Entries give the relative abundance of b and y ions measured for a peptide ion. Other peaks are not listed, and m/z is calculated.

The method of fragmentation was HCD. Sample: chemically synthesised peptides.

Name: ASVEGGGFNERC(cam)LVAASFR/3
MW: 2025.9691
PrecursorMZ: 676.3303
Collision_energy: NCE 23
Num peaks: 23
159.076 5 b2
258.145 4 b3
387.187 11 b4
409.219 1 y3
444.209 1 b5
480.257 3 y4
540.293 1 y9^2
551.294 9 y5
604.814 1 y10^2
632.772 1 b12^2
650.362 5 y6
661.835 4 y11^2
689.314 3 b13^2
735.370 3 y12^2
738.849 3 b14^2
763.446 1 y7
763.880 9 y13^2
774.367 2 b15^2
792.391 24 y14^2
820.902 100 y15^2
885.423 84 y16^2
934.957 15 y17^2
978.473 2 y18^2

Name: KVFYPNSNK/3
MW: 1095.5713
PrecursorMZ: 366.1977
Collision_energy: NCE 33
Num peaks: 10
131.081 14 y2^2
147.113 100 y1
228.171 13 b2
261.156 34 y2
280.145 22 y5^2
348.188 64 y3
375.239 59 b3
462.231 61 y4
538.302 43 b4
559.283 45 y5

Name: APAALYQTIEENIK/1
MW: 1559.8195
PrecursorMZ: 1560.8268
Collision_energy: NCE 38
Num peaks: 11
147.113 4 y1
169.097 33 b2
240.134 100 b3
311.171 52 b4
374.240 6 y3
424.255 28 b5
503.282 8 y4
587.319 11 b6
632.325 7 y5
715.377 5 b7
745.409 5 y6

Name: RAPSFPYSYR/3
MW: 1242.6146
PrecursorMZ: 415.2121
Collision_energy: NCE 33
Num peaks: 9
175.119 45 y1
228.146 15 b2
338.182 8 y2
343.169 32 y5^2
412.230 100 b4
425.214 64 y3
559.299 64 b5
588.278 96 y4
685.330 91 y5

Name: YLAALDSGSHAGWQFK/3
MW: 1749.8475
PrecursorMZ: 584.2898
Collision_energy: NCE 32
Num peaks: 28
147.113 25 y1
277.155 88 b2
294.181 42 y2
348.192 26 b3
419.229 4 b4
422.240 11 y3
437.222 11 y7^2
480.738 5 y8^2
509.249 8 y9^2
543.764 4 b11^2
552.765 46 y10^2
608.319 7 y4
610.278 43 y11^2
665.341 30 y5
666.820 53 y12^2
702.339 45 y13^2
729.344 13 b14^2
736.378 28 y6
737.857 100 y14^2
794.399 10 y15^2
873.437 15 y7
960.469 8 y8
1017.490 16 y9
1086.521 2 b11
1104.522 19 y10
1219.549 25 y11
1329.622 3 b13
1332.633 5 y12

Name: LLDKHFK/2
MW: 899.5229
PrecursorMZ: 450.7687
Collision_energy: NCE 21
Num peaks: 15
147.113 13 y1
227.175 34 b2
280.171 1 y4^2
294.181 18 y2
337.685 8 y5^2
342.202 11 b3
377.716 2 b6^2
394.227 37 y6^2
431.240 19 y3
470.297 8 b4
559.335 13 y4
607.356 7 b5
674.362 100 y5
754.425 19 b6
787.446 23 y6

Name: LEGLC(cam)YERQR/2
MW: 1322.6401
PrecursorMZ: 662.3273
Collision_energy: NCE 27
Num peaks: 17
175.119 14 y1
243.134 11 b2
300.155 13 b3
303.178 7 y2
413.239 3 b4
456.211 2 y6^2
459.279 16 y3
512.753 2 y7^2
541.264 100 y8^2
573.270 2 b5
605.785 7 y9^2
751.385 2 y5
865.376 4 b7
911.415 2 y6
1021.477 6 b8
1081.521 2 y8
1149.536 7 b9

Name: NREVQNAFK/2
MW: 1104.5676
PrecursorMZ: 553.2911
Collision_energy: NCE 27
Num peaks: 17
147.113 57 y1
271.151 6 b2
294.181 60 y2
365.218 9 y3
371.186 26 b6^2
400.194 6 b3
406.704 43 b7^2
479.261 10 y4
480.238 8 b8^2
499.262 11 b4
607.320 9 y5
627.321 17 b5
706.388 6 y6
741.364 25 b6
812.401 100 b7
835.431 13 y7
959.469 82 b8

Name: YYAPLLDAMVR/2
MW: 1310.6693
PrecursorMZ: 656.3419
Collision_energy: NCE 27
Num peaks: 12
175.119 10 y1
327.134 59 b2
398.171 18 b3
457.760 50 y8^2
476.265 5 y4
493.279 22 y9^2
591.292 11 y5
704.376 23 y6
817.460 12 y7
914.513 100 y8
985.550 39 y9
1148.613 4 y10